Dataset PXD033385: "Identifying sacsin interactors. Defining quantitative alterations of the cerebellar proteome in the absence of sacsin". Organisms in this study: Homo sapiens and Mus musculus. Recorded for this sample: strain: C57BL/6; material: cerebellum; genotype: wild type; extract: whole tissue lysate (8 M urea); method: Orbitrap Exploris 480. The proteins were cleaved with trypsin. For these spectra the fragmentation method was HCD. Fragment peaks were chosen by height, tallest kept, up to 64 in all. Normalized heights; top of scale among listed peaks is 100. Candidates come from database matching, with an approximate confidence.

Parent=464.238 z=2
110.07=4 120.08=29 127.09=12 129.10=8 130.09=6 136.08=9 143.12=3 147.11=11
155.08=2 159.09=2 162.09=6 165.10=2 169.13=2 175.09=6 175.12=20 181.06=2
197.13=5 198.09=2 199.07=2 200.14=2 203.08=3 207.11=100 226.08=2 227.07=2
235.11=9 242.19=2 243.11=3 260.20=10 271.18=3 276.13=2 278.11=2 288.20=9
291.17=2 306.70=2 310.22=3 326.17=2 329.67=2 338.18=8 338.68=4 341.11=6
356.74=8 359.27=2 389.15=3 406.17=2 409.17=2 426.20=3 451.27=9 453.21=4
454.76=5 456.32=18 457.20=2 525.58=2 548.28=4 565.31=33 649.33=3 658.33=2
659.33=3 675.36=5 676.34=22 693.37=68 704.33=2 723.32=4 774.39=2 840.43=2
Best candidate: SFQNYIR
Confidence: 99%
Modifications: none; Theoretical neutral mass: 926.4610 Da; Share of listed intensity explained: 62%; Bonds covered: 6 of 6; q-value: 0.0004; Precursor neutral mass: 926.461 Da
Labelled peaks: 207.11 a2 | 693.37 y5 | 565.31 y4 | 120.08 imm(F) | 676.34 y5-NH3 | 175.12 y1 | 451.27 y3 | 288.20 y2 | 136.08 imm(Y) | 235.11 b2 | 548.28 y4-NH3 | 243.11 internal-QN | 271.18 y2-NH3 | 840.43 y6 | 406.17 internal-QNY | 276.13 internal-FQ | 278.11 internal-NY